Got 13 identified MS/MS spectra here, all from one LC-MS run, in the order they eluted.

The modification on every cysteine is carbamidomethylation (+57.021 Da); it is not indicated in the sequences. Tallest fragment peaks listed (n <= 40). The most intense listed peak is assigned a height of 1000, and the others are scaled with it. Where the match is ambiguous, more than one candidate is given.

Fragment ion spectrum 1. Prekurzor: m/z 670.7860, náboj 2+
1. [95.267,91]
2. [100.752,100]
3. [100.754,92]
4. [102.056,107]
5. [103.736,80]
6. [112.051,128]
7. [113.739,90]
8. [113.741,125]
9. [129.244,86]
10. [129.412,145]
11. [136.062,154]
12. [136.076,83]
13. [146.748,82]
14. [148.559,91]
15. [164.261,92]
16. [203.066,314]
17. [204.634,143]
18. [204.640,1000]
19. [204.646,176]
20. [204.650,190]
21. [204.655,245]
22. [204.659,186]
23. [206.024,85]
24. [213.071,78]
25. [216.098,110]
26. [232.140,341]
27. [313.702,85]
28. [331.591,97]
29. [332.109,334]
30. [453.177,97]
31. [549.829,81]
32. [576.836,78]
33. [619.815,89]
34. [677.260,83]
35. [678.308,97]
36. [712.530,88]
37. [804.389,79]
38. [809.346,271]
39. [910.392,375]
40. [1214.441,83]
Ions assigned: 102.056 is imm. E, 203.066 is b2, 232.140 is y2, 332.109 is b3, 678.308 is y6, 809.346 is y7, 910.392 is y8
Putative peptide: SDEVTMTTEDGR
How sure: almost certain
Elemental formula: C51H85N15O25S; Share of listed intensity explained: 29%; Cleavages seen: 6 of 11; Order not fixed by the main ion series: S1-D2, T7-D10, G11-R12

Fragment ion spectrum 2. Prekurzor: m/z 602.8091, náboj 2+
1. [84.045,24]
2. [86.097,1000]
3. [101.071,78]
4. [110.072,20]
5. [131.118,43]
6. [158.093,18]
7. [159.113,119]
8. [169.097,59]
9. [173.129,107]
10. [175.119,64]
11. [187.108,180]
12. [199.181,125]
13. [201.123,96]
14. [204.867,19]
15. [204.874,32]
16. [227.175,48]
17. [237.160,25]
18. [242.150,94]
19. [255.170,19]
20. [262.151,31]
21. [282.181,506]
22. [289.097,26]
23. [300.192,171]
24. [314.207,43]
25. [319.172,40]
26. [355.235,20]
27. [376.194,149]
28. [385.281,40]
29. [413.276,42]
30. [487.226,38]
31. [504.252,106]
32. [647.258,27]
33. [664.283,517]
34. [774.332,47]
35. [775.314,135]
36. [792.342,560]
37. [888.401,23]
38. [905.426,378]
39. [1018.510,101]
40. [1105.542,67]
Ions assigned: 84.045 is imm. Q-17, 86.097 is imm. L/I, 101.071 is imm. Q, 158.093 is y1-17, 159.113 is a2, 169.097 is b2-18, 173.129 is int(SL-28), 175.119 is y1, 187.108 is b2, 199.181 is int(LL-28), 201.123 is int(SL), 227.175 is int(LL), 242.150 is int(LQ), 262.151 is y2, 282.181 is b3-18, 289.097 is int(QC), 300.192 is b3, 314.207 is int(SLL), 319.172 is y3, 355.235 is int(LLQ), 376.194 is y4, 385.281 is a4, 413.276 is b4, 487.226 is y5-17, 504.252 is y5, 647.258 is y6-17, 664.283 is y6, 774.332 is y7-18, 775.314 is y7-17, 792.342 is y7, 888.401 is y8-17, 905.426 is y8, 1018.510 is y9, 1105.542 is y10
Putative peptide: VSLLQCQGGSR
How sure: almost certain
Elemental formula: C48H85N17O17S; Share of listed intensity explained: 97%; Cleavages seen: 10 of 10; Order not fixed by the main ion series: none

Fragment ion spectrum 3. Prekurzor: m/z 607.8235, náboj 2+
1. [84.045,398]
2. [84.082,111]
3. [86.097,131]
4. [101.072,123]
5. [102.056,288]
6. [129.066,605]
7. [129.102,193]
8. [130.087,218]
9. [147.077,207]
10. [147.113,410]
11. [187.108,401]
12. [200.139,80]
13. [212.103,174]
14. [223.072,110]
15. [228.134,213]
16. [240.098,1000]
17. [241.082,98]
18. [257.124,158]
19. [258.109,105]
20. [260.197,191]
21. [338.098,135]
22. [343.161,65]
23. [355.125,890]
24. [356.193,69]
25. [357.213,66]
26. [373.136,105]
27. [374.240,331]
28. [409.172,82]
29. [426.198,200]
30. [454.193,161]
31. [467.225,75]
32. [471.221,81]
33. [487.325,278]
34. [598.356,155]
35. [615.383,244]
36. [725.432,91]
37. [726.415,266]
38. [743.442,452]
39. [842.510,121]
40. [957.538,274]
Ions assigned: 84.045 is imm. E-18, 84.082 is imm. K-17, 86.097 is imm. L/I, 101.072 is imm. Q, 102.056 is a1, 129.102 is y1-18, 130.087 is y1-17, 147.113 is y1, 200.139 is int(VQ-28), 228.134 is int(VQ), 240.098 is b2-18, 241.082 is b2-17, 257.124 is int(QQ), 258.109 is b2, 260.197 is y2, 343.161 is int(QDV), 355.125 is b3-18, 356.193 is int(VQQ), 357.213 is y3-17, 373.136 is b3, 374.240 is y3, 454.193 is b4-18, 471.221 is int(QDVQ), 487.325 is y4, 598.356 is y5-17, 615.383 is y5, 726.415 is y6-17, 743.442 is y6, 842.510 is y7, 957.538 is y8
Putative peptide: EQDVQQLNIK
How sure: almost certain
Elemental formula: C51H87N15O19; Share of listed intensity explained: 78%; Cleavages seen: 8 of 9; Order not fixed by the main ion series: E1-Q2

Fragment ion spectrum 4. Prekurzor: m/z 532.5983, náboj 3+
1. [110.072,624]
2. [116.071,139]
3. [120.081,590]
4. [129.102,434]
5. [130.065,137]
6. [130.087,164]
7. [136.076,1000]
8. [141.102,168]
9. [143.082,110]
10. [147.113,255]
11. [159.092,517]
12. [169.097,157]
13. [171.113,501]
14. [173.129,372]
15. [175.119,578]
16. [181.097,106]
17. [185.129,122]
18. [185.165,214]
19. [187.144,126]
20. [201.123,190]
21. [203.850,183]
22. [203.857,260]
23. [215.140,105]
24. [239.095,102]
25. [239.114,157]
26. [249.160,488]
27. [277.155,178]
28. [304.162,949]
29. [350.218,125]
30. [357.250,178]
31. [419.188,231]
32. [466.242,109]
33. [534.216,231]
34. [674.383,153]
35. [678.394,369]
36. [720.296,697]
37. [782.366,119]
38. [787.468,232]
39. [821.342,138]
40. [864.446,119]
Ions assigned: 110.072 is imm. H, 159.092 is imm. W, 175.119 is y1, 185.165 is a2, 187.144 is int(TL-28), 215.140 is int(TL), 239.114 is int(HT), 304.162 is y2, 350.218 is b3, 419.188 is y3, 466.242 is int(HTLN), 534.216 is y4, 678.394 is b6, 720.296 is y5, 821.342 is y6
Putative peptide: VLHTLNPTWDDER
How sure: almost certain
Elemental formula: C70H106N20O23; Share of listed intensity explained: 44%; Cleavages seen: 8 of 12; Order not fixed by the main ion series: V1-H3, T4-N6

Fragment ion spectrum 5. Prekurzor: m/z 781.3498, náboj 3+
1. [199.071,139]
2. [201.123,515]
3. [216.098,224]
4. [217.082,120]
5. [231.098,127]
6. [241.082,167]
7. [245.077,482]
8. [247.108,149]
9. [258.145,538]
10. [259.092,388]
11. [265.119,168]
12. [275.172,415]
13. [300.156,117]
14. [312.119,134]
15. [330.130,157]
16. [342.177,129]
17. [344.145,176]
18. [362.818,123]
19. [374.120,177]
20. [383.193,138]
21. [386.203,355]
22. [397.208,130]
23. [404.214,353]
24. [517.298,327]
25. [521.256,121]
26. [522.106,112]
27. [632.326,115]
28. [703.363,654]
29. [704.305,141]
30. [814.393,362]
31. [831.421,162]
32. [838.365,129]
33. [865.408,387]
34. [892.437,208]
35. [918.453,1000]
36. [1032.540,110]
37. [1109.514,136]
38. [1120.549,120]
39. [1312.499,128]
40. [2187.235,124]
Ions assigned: 199.071 is int(SE-18), 201.123 is int(LS), 216.098 is int(SQ), 217.082 is int(SE), 231.098 is int(EE-28), 241.082 is int(EE-18), 245.077 is int(ED), 258.145 is y2-17, 259.092 is int(EE), 265.119 is a2, 275.172 is y2, 300.156 is int(ADI), 374.120 is int(EDE), 386.203 is y3-18, 404.214 is y3, 517.298 is y4, 632.326 is y5, 703.363 is y6, 704.305 is b5-18, 814.393 is y7-17, 831.421 is y7, 918.453 is y8
Putative peptide: EYKWDSEDEELSQADIEQK
How sure: highly likely
Elemental formula: C100H148N24O41; Share of listed intensity explained: 72%; Cleavages seen: 7 of 18; Order not fixed by the main ion series: E1-L11, Q18-K19

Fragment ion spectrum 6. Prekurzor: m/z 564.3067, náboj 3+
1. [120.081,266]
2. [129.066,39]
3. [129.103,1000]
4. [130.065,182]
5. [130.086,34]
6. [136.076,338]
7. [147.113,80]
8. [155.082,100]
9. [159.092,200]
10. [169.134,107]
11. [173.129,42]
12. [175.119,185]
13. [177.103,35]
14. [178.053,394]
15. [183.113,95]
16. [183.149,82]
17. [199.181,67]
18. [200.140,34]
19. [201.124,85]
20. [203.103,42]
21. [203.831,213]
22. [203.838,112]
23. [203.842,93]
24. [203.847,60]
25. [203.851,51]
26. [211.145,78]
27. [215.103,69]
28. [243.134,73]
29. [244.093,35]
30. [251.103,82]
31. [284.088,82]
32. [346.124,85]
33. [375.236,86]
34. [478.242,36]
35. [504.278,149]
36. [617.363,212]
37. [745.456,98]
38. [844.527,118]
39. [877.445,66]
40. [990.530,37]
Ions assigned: 175.119 is y1, 375.236 is y3, 504.278 is y4, 617.363 is y5, 745.456 is y6, 844.527 is y7
Putative peptide: MKTEDLEVKLESLR
How sure: highly likely
Elemental formula: C72H127N19O25S; Share of listed intensity explained: 16%; Cleavages seen: 6 of 13; Order not fixed by the main ion series: M1-E7, S12-L13

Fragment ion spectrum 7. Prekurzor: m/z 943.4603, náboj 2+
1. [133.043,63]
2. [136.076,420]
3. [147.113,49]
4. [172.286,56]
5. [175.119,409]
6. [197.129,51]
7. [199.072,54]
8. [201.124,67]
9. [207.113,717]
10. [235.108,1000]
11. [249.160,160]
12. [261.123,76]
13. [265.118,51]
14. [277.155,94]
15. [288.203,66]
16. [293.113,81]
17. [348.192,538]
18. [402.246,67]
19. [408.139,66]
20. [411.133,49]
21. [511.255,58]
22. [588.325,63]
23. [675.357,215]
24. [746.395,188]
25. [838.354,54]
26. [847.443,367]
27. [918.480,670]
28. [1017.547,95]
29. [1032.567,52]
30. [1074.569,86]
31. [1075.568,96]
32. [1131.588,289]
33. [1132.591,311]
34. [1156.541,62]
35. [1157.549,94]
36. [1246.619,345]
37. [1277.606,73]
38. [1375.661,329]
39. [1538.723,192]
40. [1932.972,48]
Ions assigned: 136.076 is imm. Y, 175.119 is y1, 207.113 is a2, 235.108 is b2, 249.160 is int(LY-28), 265.118 is int(YE-28), 277.155 is int(LY), 288.203 is y2, 293.113 is int(YE), 348.192 is b3, 402.246 is y3, 408.139 is int(YED), 511.255 is b4, 588.325 is y4, 675.357 is y5, 746.395 is y6, 847.443 is y7, 918.480 is y8, 1017.547 is y9, 1074.569 is y10, 1075.568 is y10 isotope, 1131.588 is y11, 1132.591 is y11 isotope, 1246.619 is y12, 1375.661 is y13, 1538.723 is y14
Putative peptide: SFLYEDGGVATASWNIR
How sure: almost certain
Elemental formula: C85H124N22O27; Share of listed intensity explained: 89%; Cleavages seen: 15 of 16; Order not fixed by the main ion series: S1-F2

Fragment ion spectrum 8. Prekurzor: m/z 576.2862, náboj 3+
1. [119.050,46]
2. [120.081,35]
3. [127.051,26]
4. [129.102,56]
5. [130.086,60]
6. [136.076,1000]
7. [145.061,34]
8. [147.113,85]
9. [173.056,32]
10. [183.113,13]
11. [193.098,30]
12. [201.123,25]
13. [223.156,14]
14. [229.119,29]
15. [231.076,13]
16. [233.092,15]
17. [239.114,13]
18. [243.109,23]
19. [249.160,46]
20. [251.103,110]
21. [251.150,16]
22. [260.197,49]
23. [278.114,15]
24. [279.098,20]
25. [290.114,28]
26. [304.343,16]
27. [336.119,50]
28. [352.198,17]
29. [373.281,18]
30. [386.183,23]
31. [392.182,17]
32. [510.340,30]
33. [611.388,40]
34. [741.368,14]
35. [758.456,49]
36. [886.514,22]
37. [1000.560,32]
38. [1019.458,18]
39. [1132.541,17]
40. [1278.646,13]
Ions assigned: 120.081 is imm. F, 129.102 is y1-18, 130.086 is y1-17, 136.076 is imm. Y, 145.061 is a2, 147.113 is y1, 173.056 is b2, 201.123 is int(LD-28), 223.156 is int(HI-28), 229.119 is int(LD), 239.114 is int(TH), 243.109 is int(NQ), 251.103 is int(DY-28), 251.150 is int(HI), 260.197 is y2, 278.114 is int(YN), 279.098 is int(DY), 336.119 is b3, 352.198 is int(THI), 373.281 is y3, 386.183 is int(FTH), 392.182 is int(YLD), 510.340 is y4, 611.388 is y5, 758.456 is y6, 886.514 is y7, 1000.560 is y8, 1278.646 is y10
Putative peptide: DGYLDYNQFTHILK
How sure: almost certain
Elemental formula: C80H115N19O24; Share of listed intensity explained: 87%; Cleavages seen: 11 of 13; Order not fixed by the main ion series: D1-G2, D5-Y6

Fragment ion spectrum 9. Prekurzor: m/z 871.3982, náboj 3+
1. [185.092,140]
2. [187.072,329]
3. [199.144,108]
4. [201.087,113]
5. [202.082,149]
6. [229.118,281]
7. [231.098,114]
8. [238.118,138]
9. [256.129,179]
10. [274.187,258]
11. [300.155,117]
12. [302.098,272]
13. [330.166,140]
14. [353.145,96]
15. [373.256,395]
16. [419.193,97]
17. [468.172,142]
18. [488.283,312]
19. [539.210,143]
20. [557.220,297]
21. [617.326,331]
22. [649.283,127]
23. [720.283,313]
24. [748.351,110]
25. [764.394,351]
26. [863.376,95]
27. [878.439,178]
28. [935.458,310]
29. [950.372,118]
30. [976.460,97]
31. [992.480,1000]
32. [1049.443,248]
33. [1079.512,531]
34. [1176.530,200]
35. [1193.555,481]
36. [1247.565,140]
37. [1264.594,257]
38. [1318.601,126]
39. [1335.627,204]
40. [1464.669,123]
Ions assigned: 185.092 is int(PS), 187.072 is b2, 199.144 is int(VV), 201.087 is int(EA), 202.082 is int(NS), 229.118 is int(EV), 231.098 is int(TE), 238.118 is int(PSA-18), 256.129 is int(PSA), 274.187 is y2, 300.155 is int(VEA), 302.098 is b3, 330.166 is int(TEV), 373.256 is y3, 419.193 is int(PSAY), 468.172 is b5-18, 488.283 is y4, 539.210 is b6-18, 557.220 is b6, 617.326 is y5, 649.283 is int(PSAYTE), 720.283 is b7, 764.394 is y6, 878.439 is y7, 935.458 is y8, 950.372 is b9, 992.480 is y9, 1049.443 is b10, 1079.512 is y10, 1176.530 is y11-17, 1193.555 is y11, 1247.565 is y12-17, 1264.594 is y12, 1318.601 is y13-17, 1335.627 is y13, 1464.669 is y14
Putative peptide: ADDPSAYTEVVEAANSGGNFEDVVR
How sure: almost certain
Elemental formula: C110H166N30O44; Share of listed intensity explained: 96%; Cleavages seen: 19 of 24; Order not fixed by the main ion series: A1-D2, P4-A6, T8-E9, V24-R25

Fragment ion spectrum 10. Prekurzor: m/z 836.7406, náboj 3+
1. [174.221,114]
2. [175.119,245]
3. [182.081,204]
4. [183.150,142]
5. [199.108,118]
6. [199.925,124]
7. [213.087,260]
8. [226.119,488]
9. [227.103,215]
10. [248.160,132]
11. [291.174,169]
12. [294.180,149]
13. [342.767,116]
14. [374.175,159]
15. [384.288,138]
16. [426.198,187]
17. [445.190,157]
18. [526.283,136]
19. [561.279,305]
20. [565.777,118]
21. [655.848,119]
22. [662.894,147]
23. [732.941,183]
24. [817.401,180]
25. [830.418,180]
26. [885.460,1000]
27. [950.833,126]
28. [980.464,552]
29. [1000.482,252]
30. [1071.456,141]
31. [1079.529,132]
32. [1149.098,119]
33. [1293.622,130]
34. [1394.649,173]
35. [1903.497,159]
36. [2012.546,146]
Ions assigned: 175.119 is y1, 561.279 is y4, 817.401 is b7, 885.460 is y7, 980.464 is b8, 1000.482 is y8, 1079.529 is b9, 1293.622 is b11
Putative peptide: RLPFGDMYVVDSQDPQVWAER
How sure: highly likely
Elemental formula: C112H166N30O34S; Share of listed intensity explained: 38%; Cleavages seen: 8 of 20; Order not fixed by the main ion series: R1-M7, V10-D11, S12-Q13, P15-V17, W18-E20

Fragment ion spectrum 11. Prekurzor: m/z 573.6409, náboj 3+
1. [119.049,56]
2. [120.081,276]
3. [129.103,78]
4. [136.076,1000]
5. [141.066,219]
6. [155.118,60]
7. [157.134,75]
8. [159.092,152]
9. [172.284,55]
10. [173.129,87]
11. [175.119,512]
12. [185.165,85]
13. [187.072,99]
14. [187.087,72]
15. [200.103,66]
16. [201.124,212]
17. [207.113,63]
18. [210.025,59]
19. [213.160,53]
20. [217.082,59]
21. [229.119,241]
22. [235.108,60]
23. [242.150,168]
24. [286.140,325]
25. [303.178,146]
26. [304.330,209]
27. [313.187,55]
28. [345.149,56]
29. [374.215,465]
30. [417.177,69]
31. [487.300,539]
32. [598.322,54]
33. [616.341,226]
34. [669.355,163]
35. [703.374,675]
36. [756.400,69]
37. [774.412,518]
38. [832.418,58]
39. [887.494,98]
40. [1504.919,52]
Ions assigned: 136.076 is imm. Y, 175.119 is y1, 185.165 is int(VI-28), 187.072 is b2, 200.103 is int(QA), 207.113 is int(AY-28), 213.160 is int(VI), 217.082 is int(SE), 235.108 is int(AY), 242.150 is int(IQ), 286.140 is b3, 303.178 is y2, 313.187 is int(IQA), 374.215 is y3, 487.300 is y4, 598.322 is b6, 616.341 is y5, 669.355 is b7, 703.374 is y6, 756.400 is y7-18, 774.412 is y7, 832.418 is b8, 887.494 is y8
Putative peptide: ADVIQAAYLASELAQR
How sure: almost certain
Elemental formula: C75H123N21O25; Share of listed intensity explained: 73%; Cleavages seen: 12 of 15; Order not fixed by the main ion series: A1-D2, I4-A6

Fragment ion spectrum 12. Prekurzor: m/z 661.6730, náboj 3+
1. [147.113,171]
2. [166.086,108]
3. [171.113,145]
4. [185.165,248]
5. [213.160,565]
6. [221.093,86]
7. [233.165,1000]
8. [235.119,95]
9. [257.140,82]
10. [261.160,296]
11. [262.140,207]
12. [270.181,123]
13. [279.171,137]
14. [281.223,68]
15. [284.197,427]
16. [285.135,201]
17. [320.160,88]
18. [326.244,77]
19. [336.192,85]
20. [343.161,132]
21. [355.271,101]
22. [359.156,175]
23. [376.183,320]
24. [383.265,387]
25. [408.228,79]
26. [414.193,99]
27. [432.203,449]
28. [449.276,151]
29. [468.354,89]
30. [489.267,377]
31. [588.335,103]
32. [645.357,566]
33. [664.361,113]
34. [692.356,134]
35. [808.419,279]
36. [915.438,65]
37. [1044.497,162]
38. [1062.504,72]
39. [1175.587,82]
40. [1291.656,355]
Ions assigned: 147.113 is y1, 185.165 is int(VL-28), 213.160 is int(VL), 221.093 is int(YG), 233.165 is a2, 235.119 is int(HP), 257.140 is int(FH-28), 261.160 is b2, 262.140 is y2, 270.181 is int(GVL), 285.135 is int(FH), 320.160 is int(YGV), 343.161 is int(LND), 359.156 is y3-17, 376.183 is y3, 408.228 is b3, 432.203 is int(FFH), 489.267 is y4, 588.335 is y5, 645.357 is y6, 664.361 is a5, 692.356 is b5, 808.419 is y7, 1044.497 is b9-18, 1062.504 is b9, 1175.587 is b10, 1291.656 is y12
Putative peptide: FLFFHPDGTLYGVLNDK
How sure: almost certain
Elemental formula: C96H135N21O25; Share of listed intensity explained: 77%; Cleavages seen: 11 of 16; Order not fixed by the main ion series: F1-L2, F4-H5, P6-T9

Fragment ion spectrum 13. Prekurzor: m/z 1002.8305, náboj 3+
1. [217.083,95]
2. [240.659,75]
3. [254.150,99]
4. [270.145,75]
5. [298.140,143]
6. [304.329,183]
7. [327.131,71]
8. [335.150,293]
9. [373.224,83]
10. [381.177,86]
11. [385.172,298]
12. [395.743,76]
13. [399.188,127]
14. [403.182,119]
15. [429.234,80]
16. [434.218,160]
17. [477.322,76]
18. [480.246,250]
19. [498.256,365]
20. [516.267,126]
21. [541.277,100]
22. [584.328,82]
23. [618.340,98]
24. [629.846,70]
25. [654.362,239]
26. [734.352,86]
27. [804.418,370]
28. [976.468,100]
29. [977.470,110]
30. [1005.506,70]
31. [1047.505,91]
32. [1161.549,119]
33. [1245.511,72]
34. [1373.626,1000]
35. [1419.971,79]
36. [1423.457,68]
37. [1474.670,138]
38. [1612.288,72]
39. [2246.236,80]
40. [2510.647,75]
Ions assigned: 217.083 is b2, 254.150 is int(PGV), 298.140 is b3-18, 327.131 is int(PDN), 335.150 is y2, 385.172 is b4-18, 403.182 is b4, 434.218 is y3, 498.256 is b5-18, 516.267 is b5, 618.340 is y5, 804.418 is y6, 976.468 is y8, 977.470 is y8 isotope, 1047.505 is y9, 1161.549 is y10, 1373.626 is y12, 1474.670 is y13
Putative peptide: DTVSLLPGVFGTLTMTPDNAGDWALVCR
How sure: highly likely
Elemental formula: C132H208N34O42S2; Share of listed intensity explained: 63%; Cleavages seen: 12 of 27; Order not fixed by the main ion series: D1-T2, V3-S4, L6-M15, P17-D18, G21-D22, A24-L25, C27-R28

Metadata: Protease for the digest: trypsin. The instrument used was Q Exactive.